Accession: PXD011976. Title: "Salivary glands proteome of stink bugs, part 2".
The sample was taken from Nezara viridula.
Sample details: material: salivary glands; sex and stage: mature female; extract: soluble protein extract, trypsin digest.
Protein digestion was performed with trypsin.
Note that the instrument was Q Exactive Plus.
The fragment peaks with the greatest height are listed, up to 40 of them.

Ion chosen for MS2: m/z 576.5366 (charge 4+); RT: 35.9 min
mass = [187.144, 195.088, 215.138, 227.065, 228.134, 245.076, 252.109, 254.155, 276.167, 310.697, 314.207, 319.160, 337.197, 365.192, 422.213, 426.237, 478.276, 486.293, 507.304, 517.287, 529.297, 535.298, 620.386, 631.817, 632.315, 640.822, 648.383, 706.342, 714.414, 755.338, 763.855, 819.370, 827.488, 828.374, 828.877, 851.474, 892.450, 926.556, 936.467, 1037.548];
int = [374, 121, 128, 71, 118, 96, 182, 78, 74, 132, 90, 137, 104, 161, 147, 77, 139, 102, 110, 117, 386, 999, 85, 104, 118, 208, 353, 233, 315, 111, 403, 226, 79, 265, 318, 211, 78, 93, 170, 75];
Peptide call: GHGLIGIEDMENWHGKPLGDK (very high)
Modifications: none
Share of listed intensity explained: 79%
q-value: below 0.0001
Protein's organism: Nezara viridula
Measured neutral mass: 2302.117 Da
Residues whose order the peaks leave open: G1-H2, E11-N12, G15-K16, P17-L18, G19-K21
Peak assignments: {"b2": 195.088, "internal ED-H2O": 227.065, "internal ED": 245.076, "b3": 252.109, "y3": 319.160, "a4": 337.197, "b4": 365.192, "y8++": 426.237, "b5": 478.276, "a6": 507.304, "b6-H2O": 517.287, "y5": 529.297, "b6": 535.298, "a7": 620.386, "y11-H2O++": 631.817, "y11-H2O++ M+1": 632.315, "y11++": 640.822, "b7": 648.383, "y12++": 706.342, "y7": 714.414, "y13-NH3++": 755.338, "y13++": 763.855, "y14-H2O++": 819.370, "y14++": 828.374, "y14++ M+1": 828.877, "y8": 851.474, "b9": 892.450, "y9": 1037.548}